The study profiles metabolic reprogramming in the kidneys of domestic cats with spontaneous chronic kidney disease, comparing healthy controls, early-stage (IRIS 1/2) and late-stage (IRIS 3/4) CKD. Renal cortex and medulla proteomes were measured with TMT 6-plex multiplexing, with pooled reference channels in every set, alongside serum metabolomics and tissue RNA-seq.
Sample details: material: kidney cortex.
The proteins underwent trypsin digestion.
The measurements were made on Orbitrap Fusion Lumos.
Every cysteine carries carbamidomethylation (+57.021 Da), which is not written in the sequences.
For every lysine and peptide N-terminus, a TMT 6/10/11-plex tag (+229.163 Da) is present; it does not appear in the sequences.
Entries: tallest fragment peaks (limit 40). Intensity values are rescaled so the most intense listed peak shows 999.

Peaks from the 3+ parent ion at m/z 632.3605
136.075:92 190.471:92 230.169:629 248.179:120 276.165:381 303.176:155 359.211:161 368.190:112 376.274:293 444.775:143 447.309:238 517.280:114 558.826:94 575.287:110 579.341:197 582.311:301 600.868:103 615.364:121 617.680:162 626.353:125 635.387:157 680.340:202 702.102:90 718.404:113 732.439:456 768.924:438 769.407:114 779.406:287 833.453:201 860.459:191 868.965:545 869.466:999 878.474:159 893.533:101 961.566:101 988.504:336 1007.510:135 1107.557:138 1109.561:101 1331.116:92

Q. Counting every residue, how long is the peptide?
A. 13 residues.

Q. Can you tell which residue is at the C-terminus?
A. K (lysine).

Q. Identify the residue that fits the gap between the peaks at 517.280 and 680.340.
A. Gap 163.060: tyrosine (Y), residue mass 163.063.

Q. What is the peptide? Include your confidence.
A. ETGYVVERPSTAK (confidence 0.99)

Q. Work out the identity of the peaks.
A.
* 230.169 = whole tag
* 732.439 = y5+
* 768.924 = y12++
* 582.311 = b8++
* 376.274 = y1+
* 779.406 = b5+
* 447.309 = y2+
* 680.340 = b4+
* 860.459 = b6-H2O+
* 359.211 = b1+
* 878.474 = b6+
* 635.387 = y4+
* 444.775 = y6++
* 1007.510 = b7+
* 626.353 = precursor-H2O+++
* 517.280 = b3+
* 718.404 = y11++
* 558.826 = y8++
* 136.075 = immonium Y